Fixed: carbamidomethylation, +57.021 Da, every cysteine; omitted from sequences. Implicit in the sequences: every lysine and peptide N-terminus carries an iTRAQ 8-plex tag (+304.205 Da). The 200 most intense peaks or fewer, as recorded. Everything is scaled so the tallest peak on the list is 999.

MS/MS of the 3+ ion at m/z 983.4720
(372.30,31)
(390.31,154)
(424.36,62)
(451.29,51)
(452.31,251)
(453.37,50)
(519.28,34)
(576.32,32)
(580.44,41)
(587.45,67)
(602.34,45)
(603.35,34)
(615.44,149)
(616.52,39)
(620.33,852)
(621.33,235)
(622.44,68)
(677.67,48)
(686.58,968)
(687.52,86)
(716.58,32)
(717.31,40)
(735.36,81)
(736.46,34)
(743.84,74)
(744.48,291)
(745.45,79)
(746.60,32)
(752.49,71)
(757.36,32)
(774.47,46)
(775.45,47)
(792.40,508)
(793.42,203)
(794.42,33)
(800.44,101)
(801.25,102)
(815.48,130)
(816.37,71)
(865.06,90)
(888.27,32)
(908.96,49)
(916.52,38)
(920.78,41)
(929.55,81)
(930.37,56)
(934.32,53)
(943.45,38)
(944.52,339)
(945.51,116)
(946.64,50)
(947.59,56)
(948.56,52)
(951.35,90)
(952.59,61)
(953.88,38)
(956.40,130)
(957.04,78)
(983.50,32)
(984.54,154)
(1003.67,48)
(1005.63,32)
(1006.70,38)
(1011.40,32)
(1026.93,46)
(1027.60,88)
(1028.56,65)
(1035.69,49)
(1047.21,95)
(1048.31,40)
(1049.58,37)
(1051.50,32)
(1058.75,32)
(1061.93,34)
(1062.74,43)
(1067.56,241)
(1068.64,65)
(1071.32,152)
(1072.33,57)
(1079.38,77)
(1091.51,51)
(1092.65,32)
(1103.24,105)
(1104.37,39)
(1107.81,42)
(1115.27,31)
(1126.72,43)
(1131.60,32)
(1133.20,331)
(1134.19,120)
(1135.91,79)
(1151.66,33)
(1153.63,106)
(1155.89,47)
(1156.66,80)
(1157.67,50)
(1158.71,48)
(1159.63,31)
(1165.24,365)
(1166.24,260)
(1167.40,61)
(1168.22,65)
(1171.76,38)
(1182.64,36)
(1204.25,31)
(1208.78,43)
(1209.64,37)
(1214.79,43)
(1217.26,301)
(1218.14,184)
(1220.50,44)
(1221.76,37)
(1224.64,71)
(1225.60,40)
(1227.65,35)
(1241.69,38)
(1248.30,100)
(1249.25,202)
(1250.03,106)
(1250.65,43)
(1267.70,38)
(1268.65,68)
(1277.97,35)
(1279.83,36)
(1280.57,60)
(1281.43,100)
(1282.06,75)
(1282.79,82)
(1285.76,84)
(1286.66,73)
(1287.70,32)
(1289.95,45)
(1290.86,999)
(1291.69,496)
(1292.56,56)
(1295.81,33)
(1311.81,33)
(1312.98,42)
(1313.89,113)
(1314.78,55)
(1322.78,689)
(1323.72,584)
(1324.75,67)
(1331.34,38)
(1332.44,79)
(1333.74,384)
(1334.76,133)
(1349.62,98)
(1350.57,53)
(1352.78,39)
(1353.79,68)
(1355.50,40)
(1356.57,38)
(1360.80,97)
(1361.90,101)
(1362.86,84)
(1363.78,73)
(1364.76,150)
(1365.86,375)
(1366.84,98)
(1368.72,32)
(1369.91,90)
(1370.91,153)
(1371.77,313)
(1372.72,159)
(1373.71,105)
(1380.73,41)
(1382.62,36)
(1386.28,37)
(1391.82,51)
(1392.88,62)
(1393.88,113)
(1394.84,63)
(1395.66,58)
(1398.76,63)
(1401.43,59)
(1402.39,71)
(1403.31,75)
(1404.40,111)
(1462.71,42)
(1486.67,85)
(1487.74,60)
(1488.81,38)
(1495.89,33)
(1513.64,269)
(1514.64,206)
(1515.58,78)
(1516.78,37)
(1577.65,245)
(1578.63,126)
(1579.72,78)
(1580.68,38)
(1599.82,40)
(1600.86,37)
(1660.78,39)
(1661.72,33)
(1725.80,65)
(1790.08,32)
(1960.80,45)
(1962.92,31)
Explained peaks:
m/z 686.58: y9 2+
m/z 620.33: y5
m/z 792.40: y7
m/z 1165.24: b14 2+
m/z 944.52: b5
m/z 1371.77: y9
m/z 452.31: b1
m/z 1577.65: b10
m/z 1067.56: y15 2+
m/z 621.33: y5 M+1
m/z 793.42: y7 M+1
m/z 1249.25: y18 2+
m/z 1372.72: y9 M+1
m/z 390.31: y3
m/z 615.44: b2
m/z 815.48: b4
m/z 1578.63: b10 M+1
m/z 945.51: b5 M+1
m/z 1103.24: y16 2+
m/z 800.44: y11 2+
m/z 1349.62: b8
m/z 865.06: y12 2+
m/z 1486.67: y10
m/z 735.36: y6
m/z 929.55: y13 2+
m/z 1224.64: y8
m/z 816.37: b4 M+1
m/z 424.36: a1
m/z 1487.74: y10 M+1
m/z 1350.57: b8 M+1
m/z 1091.51: b6
m/z 453.37: b1 M+1
m/z 602.34: y5-H2O
m/z 1220.50: b7
m/z 1462.71: b9
m/z 1225.60: y8 M+1
m/z 1599.82: y11
m/z 616.52: b2 M+1
m/z 1600.86: y11 M+1
m/z 736.46: y6 M+1
m/z 519.28: y4
m/z 1092.65: b6 M+1
Candidate: FYEAEM(+15.99)EELDFKGDTEQSR - confident, 99%
Modifications: oxidation on M6 | Monoisotopic mass: 2947.4007 Da | Mass error: -2.2 ppm | Intensity explained: 33% | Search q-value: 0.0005 | Measured neutral mass: 2947.394 Da | Stretches of unproven order: Q17-R19

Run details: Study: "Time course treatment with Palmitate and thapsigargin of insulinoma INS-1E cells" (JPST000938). This sample is of Rattus rattus origin. Sample details: material: INS-1E insulinoma cells; strain: INS-1E. enzyme=trypsin. Acquired on LTQ Orbitrap Velos with CID. Low-resolution MS/MS; allow 0.5 m/z on fragment masses.